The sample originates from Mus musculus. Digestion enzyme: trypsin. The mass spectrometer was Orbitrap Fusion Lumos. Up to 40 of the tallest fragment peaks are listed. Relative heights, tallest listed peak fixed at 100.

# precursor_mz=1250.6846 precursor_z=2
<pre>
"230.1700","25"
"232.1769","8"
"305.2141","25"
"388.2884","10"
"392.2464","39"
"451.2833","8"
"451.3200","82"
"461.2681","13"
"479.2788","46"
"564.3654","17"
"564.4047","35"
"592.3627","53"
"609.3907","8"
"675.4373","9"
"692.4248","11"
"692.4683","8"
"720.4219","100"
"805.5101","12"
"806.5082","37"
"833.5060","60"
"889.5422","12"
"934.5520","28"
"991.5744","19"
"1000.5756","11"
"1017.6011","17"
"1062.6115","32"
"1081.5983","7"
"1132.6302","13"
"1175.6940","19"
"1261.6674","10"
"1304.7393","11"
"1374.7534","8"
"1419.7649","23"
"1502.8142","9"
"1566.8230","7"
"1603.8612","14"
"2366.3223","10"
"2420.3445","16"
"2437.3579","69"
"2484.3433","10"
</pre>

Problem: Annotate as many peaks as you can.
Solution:
451.3200 y1 +K[TMTpro]
564.4047 y2 +L
692.4683 y3 +Q
806.5082 y4 +N
1081.5983 y6 +QM[Oxidation]
1566.8230 y11
392.2464 b1 +[TMTpro]-S
479.2788 b2 +S
592.3627 b3 +I
720.4219 b4 +Q
833.5060 b5 +I
934.5520 b6 +T
991.5744 b7 +G
1062.6115 b8 +A
1175.6940 b9 +L
1304.7393 b10 +E
1419.7649 b11 +D
675.4373 y3-17
889.5422 y5-64
1017.6011 y6-64
1132.6302 y7-64
1261.6674 y8-64
1374.7534 y9-64
1502.8142 y11-64
1603.8612 y12-64
461.2681 b2-18
451.2833 a2
564.3654 a3
692.4248 a4
805.5101 a5
305.2141 intact tag

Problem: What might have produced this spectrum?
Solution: [TMTpro]-SSIQITGALEDQM[Oxidation]NQLK[TMTpro]
Match confidence: secure
Other possibilities: -

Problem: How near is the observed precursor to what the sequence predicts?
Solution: From the calculated m/z, 1250.6823, an error of +1.9 ppm follows.

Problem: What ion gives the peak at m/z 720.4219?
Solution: Identity of m/z 720.4219: b4 - the first 4 residues (SSIQ), charge 1+.

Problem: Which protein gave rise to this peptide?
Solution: Alpha-actinin-2 (Actn2, Q9JI91), residues 663 to 679.